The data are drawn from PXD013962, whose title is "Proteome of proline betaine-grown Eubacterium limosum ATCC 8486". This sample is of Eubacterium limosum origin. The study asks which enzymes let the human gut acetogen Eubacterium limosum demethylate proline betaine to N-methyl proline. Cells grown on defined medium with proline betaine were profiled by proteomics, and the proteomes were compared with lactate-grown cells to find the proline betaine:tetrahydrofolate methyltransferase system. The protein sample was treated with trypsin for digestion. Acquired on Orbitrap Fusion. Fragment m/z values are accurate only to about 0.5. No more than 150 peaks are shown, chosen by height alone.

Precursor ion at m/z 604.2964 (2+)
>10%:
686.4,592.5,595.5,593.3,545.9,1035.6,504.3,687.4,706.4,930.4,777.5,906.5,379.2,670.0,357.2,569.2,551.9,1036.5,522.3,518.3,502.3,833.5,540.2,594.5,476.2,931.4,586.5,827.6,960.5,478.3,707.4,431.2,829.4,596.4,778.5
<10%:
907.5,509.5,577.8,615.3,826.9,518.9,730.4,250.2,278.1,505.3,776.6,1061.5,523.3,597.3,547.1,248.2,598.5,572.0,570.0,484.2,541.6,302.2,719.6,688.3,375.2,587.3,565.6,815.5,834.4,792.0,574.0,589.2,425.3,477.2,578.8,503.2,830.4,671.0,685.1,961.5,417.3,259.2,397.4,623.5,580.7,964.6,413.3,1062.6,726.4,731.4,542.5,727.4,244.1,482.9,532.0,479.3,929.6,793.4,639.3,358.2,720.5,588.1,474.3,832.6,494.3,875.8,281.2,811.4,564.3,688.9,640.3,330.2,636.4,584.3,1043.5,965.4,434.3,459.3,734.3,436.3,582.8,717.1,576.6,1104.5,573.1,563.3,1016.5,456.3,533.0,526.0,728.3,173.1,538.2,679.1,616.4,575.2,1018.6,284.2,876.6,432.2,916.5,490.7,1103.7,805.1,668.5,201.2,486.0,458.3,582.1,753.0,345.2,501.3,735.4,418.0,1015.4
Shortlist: {"TAEEALDVMTK": 0.99}
Elemental formula: C50H86N12O20S; Monoisotopic mass: 1206.5802 Da; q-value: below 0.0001; Taxon: Eubacterium limosum; Order not fixed by the main ion series: T1-A2
Marked peaks: b2 = 173.1; y2 = 248.2; b3-H2O = 284.2; b3 = 302.2; y3 = 379.2; b4 = 431.2; b4+i = 432.2; y4 = 478.3; y4+i = 479.3; b5-H2O = 484.2; b5 = 502.3; b5+i = 503.2; y9-H2O²⁺ = 509.5; y9²⁺ = 518.3; parent-H2O²⁺ = 595.5; b6 = 615.3; b6+i = 616.4; y6 = 706.4; y6+i = 707.4; b7 = 730.4; b7+i = 731.4; y7 = 777.5; y7+i = 778.5; b8 = 829.4; b8+i = 830.4; y8 = 906.5; y8+i = 907.5; b9 = 960.5; b9+i = 961.5; y9 = 1035.6; y9+i = 1036.5; b10-H2O = 1043.5; b10 = 1061.5; b10+i = 1062.6